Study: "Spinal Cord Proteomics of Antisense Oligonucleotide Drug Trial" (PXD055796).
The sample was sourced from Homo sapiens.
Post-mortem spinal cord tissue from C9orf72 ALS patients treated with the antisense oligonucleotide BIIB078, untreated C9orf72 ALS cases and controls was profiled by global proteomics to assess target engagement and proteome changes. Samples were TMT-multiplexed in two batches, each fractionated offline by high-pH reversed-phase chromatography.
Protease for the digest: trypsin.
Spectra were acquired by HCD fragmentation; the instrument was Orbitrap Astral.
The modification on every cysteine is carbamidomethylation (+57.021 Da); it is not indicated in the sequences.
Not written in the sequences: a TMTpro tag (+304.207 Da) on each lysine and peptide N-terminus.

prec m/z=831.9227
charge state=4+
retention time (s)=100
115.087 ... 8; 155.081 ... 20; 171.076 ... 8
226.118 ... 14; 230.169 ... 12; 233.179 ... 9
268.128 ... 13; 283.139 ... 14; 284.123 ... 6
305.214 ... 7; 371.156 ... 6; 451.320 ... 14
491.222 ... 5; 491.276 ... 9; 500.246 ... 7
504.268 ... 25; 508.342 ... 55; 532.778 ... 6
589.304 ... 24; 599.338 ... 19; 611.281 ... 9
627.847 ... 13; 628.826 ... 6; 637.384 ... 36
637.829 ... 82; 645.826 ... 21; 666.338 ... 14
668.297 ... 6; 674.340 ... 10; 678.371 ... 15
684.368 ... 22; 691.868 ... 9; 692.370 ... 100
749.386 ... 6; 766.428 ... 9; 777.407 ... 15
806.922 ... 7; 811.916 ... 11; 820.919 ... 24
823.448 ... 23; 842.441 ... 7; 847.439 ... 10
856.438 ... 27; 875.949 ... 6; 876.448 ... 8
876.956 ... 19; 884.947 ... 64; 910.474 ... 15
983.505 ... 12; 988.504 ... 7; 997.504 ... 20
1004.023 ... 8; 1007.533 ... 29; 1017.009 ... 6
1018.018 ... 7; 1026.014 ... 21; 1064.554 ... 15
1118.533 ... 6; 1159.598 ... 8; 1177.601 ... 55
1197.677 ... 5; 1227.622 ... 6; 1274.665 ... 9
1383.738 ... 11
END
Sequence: no confident match
Precursor neutral mass: 3323.662 Da